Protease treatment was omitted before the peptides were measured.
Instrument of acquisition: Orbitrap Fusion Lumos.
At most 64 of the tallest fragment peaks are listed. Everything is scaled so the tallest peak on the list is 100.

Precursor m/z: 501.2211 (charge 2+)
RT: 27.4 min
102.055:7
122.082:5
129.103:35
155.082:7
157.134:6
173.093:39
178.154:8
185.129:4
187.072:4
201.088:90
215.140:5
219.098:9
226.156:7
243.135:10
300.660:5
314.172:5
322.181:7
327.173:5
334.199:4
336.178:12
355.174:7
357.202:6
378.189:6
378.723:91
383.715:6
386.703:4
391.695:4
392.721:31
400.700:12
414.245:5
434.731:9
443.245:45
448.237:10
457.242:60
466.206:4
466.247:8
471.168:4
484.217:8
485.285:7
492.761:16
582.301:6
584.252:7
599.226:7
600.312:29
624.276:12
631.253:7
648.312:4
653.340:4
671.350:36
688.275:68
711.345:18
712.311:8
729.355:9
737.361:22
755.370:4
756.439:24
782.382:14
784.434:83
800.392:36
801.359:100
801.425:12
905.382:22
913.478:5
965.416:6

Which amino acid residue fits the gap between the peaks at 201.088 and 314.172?
A gap of 113.084 fits leucine or isoleucine (L/I), residue mass 113.084.

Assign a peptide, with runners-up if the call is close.
AELGM[Oxidation]EHQA - very strong

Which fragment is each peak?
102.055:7 Imm-E
122.082:5 n/a
129.103:35 n/a
155.082:7 n/a
157.134:6 n/a
173.093:39 a2
178.154:8 n/a
185.129:4 n/a
187.072:4 n/a
201.088:90 b2
215.140:5 n/a
219.098:9 n/a
226.156:7 n/a
243.135:10 n/a
300.660:5 n/a
314.172:5 b3
322.181:7 n/a
327.173:5 n/a
334.199:4 n/a
336.178:12 n/a
355.174:7 y3
357.202:6 n/a
378.189:6 n/a
378.723:91 n/a
383.715:6 n/a
386.703:4 n/a
391.695:4 n/a
392.721:31 n/a
400.700:12 n/a
414.245:5 n/a
434.731:9 n/a
443.245:45 n/a
448.237:10 n/a
457.242:60 n/a
466.206:4 y4-H2O
466.247:8 n/a
471.168:4 GM[Oxidation]EH internal
484.217:8 y4
485.285:7 n/a
492.761:16 n/a
582.301:6 n/a
584.252:7 n/a
599.226:7 n/a
600.312:29 n/a
624.276:12 y6-CH4SO
631.253:7 y5
648.312:4 n/a
653.340:4 n/a
671.350:36 n/a
688.275:68 y6
711.345:18 n/a
712.311:8 n/a
729.355:9 n/a
737.361:22 y7-CH4SO
755.370:4 n/a
756.439:24 n/a
782.382:14 n/a
784.434:83 n/a
800.392:36 n/a
801.359:100 y7
801.425:12 n/a
905.382:22 n/a
913.478:5 n/a
965.416:6 n/a